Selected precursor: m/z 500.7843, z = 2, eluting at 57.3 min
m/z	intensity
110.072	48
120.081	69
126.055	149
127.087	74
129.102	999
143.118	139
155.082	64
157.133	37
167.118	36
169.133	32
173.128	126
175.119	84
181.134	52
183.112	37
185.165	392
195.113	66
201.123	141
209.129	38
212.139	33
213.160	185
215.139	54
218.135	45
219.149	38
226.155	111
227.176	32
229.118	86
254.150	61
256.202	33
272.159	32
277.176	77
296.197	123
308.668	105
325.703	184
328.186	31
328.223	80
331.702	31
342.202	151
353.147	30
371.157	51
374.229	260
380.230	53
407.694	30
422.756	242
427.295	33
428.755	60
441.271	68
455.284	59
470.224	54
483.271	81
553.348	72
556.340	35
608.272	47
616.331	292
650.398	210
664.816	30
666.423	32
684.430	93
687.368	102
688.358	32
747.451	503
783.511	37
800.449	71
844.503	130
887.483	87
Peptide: ISLAPTD[+57.0215]VK
How sure: less likely, 35%
Annotated peaks: 616.331 y5+, 308.668 y5++, 687.368 y6+, 800.449 y7+, 887.483 y8+, 201.123 b2+, 129.102 y1-H2O+, 183.112 b2-H2O+, 296.197 b3-H2O+, 173.128 a2+

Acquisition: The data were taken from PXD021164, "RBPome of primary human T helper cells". The sample under study is from Homo sapiens. Sample conditions: material: CD4+ T helper cells (TH0 culture); treatment: UV crosslinking; extract: oligo-dT RNA interactome capture eluate, RNase treated. Digest: trypsin. MS2 spectra: HCD, acquired on Q Exactive HF.